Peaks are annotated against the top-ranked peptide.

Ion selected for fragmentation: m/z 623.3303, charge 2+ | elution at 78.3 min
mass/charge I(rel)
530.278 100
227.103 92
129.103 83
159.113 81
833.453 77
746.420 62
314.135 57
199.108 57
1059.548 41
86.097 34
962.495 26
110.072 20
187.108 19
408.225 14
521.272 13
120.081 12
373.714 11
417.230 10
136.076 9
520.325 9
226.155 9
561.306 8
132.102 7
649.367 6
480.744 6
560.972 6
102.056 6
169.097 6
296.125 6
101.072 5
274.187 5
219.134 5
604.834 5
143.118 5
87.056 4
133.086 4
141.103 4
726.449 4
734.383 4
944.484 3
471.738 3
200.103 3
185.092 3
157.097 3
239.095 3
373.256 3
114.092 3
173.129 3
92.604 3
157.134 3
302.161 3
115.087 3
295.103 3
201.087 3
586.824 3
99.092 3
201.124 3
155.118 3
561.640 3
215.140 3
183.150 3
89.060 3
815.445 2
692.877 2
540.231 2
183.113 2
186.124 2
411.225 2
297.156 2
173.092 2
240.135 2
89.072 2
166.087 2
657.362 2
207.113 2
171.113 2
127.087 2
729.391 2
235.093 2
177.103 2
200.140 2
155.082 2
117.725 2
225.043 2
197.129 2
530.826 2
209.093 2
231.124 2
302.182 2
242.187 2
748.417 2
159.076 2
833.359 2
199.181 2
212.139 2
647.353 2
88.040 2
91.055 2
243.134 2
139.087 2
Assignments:
274.187 y2 +RV
373.256 y3 +V
520.325 y4 +F
649.367 y5 +E
746.420 y6 +P
373.714 y6^2
833.453 y7 +S
417.230 y7^2
962.495 y8 +E
1059.548 y9 +P
530.278 y9^2
187.108 b2 +SV
729.391 y6-NH3
815.445 y7-H2O
408.225 y7-H2O^2
944.484 y8-H2O
521.272 y9-H2O^2
169.097 b2-H2O
159.113 a2
157.097 int. SP-CO
185.092 int. SP
197.129 int. VP
199.108 int. PE-CO
209.093 int. PE-H2O
227.103 int. PE
296.125 int. PES-H2O
314.135 int. PES
540.231 int. PESPE
102.056 imm. E
120.081 imm. F
Interpretation: SVPESPEFVRV (prob. 99%)
Formula: C56H88N14O18 | Theoretical neutral mass: 1244.6401 Da | Cleavages seen: 8 of 10 | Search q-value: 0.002 | Taxon: Homo sapiens | Observed mass: 1244.646 Da | Stretches of unproven order: S1-V2, R10-V11

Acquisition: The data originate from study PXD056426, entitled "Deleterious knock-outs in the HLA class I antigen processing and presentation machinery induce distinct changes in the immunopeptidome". Species of origin: Homo sapiens. HLA-I complexes immunoprecipitated with cross-linked W6/32 antibody from 10^8 cells, C18 desalting, iRT spike-in; Easy-nLC 1200 with 450 mm C18 column, 120 min gradient, Q Exactive HF-X, DDA Top20 and DIA. Sample details: strain: HAP1; material: cultured cells; extract: HLA class I immunopeptides (W6/32 immunoprecipitation). The peptides under study were measured in the absence of a protease digestion step. The technique used to fragment the peptides was HCD.